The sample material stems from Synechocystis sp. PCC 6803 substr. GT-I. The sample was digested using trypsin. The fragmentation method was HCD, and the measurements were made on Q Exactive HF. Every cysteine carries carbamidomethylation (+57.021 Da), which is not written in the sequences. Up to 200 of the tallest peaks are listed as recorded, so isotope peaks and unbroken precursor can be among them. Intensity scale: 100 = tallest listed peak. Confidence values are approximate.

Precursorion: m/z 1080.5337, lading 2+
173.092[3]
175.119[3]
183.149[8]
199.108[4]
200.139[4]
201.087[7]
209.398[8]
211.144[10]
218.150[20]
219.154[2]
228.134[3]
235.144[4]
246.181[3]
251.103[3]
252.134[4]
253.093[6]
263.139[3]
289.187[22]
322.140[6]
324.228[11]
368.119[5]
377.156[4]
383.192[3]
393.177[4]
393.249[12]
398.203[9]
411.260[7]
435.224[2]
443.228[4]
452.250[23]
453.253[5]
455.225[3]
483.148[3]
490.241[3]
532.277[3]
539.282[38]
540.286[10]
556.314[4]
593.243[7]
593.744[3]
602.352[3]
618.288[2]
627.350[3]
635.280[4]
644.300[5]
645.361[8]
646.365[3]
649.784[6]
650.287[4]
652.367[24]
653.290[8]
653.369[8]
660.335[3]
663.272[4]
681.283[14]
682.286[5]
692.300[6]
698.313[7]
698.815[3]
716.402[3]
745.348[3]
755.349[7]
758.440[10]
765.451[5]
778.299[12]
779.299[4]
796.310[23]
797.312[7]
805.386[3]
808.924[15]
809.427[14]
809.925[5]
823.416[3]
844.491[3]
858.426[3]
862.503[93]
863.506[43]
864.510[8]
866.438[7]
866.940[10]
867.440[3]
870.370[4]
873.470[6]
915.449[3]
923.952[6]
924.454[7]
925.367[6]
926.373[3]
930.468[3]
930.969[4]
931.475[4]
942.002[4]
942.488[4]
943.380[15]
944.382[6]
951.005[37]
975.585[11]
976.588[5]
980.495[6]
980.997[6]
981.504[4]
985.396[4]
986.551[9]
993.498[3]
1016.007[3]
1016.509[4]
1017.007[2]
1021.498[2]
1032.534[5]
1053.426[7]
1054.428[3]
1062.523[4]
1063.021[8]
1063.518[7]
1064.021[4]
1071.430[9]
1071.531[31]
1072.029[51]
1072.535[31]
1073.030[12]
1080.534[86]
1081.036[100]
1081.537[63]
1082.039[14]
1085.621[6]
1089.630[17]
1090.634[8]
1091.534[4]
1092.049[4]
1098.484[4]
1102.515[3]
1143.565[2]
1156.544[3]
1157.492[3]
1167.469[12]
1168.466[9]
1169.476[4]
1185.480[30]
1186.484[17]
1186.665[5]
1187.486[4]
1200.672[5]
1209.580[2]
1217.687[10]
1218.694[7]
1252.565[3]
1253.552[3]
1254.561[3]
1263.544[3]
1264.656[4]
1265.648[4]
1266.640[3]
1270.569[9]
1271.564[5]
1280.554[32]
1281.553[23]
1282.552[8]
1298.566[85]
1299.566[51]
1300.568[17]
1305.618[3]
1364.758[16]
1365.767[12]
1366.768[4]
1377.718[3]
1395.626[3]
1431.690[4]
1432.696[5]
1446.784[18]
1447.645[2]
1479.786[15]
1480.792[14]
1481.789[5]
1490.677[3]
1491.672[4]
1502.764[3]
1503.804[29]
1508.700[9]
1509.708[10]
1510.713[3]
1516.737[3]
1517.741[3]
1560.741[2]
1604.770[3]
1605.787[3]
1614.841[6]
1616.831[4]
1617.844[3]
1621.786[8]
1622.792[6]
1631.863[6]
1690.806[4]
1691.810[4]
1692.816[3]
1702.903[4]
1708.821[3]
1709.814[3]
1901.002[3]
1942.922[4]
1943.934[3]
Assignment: EALDDHDFQNIPILSYAAK
Posterior probability: 99%
Competing matches: none
Calculated mass: 2159.0535 Da | Error: -0.3 ppm | Share of listed intensity explained: 79% | Backbone bonds with an ion: 17 of 18 | Protein's organism: Synechocystis sp.
Peak assignments:
ion	m/z
parent++ isotope	1081.036
y8	862.503
parent++	1080.534
b11	1298.566
parent++ 2nd isotope	1081.537
parent-NH3++	1072.029
b11 isotope	1299.566
y8 isotope	863.506
y5	539.282
b11-H2O	1280.554
parent-H2O++	1071.531
parent-NH3++ isotope	1072.535
b10	1185.480
y6	652.367
y4	452.250
b7	796.310
b11-H2O isotope	1281.553
y3	289.187
y2	218.150
b11 2nd isotope	1300.568
b10 isotope	1186.484
y10	1089.630
y12	1364.758
y13	1479.786
y14++	808.924
b8	943.380
b6	681.283
parent++ 3rd isotope	1082.039
y14++ isotope	809.427
y13 isotope	1480.792
parent-NH3++ 2nd isotope	1073.030
y12 isotope	1365.767
b7-H2O	778.299
b10-H2O	1167.469
y9	975.585
int. IPI	324.228
int. IP	211.144
y11	1217.687
b13 isotope	1509.708
y15++ isotope	866.940
y5 isotope	540.286
b9	1071.430
b13	1508.700
b10-H2O isotope	1168.466
a11	1270.569
a6	653.290
int. IP-CO	183.149
b11-H2O 2nd isotope	1282.552
y10 isotope	1090.634
b14	1621.786
y6 isotope	653.369
int. PILSYA	645.361
y8 2nd isotope	864.510
y11 isotope	1218.694
b10++	593.243
y15++	866.438
b12++	698.313
int. PILS	411.260
b2	201.087
y16++ isotope	924.454
b7 isotope	797.312
b9-H2O	1053.426
b14 isotope	1622.792
b8-H2O	925.367
b11++	649.784
int. DH	253.093
y17++	980.495
y17++ isotope	980.997
y16++	923.952
b8 isotope	944.382
int. SYA	322.140
y9 isotope	976.588
b6 isotope	682.286
y13 2nd isotope	1481.789
y14++ 2nd isotope	809.925
a11 isotope	1271.564
y11-NH3	1200.672
y4 isotope	453.253
int. DDH	368.119
y7	765.451
b10 2nd isotope	1187.486
y2-H2O	200.139
b10-H2O 2nd isotope	1169.476
b7-H2O isotope	779.299
y14	1616.831
b6-H2O	663.272
b15-H2O	1690.806
b13-NH3	1491.672
y12 2nd isotope	1366.768
y18++ isotope	1016.509
b11++ isotope	650.287
b15-H2O isotope	1691.810
y17++ 2nd isotope	981.504
b17	1942.922
int. SYAA	393.177
b17 isotope	1943.934
b13 2nd isotope	1510.713
b10++ isotope	593.744
int. DDHD	483.148
b9-H2O isotope	1054.428
b15	1708.821
b14-NH3	1604.770
y14 isotope	1617.844
b15 isotope	1709.814
b8-H2O isotope	926.373
a2	173.092
y8-H2O	844.491
y18++	1016.007
b15-H2O 2nd isotope	1692.816
a10	1157.492
b12++ isotope	698.815
int. SY	251.103
y15++ 2nd isotope	867.440
int. PILSYA isotope	646.365
b14-NH3 isotope	1605.787
b12	1395.626
int. NI	228.134
y18++ 2nd isotope	1017.007
y2 isotope	219.154
y4-NH3	435.224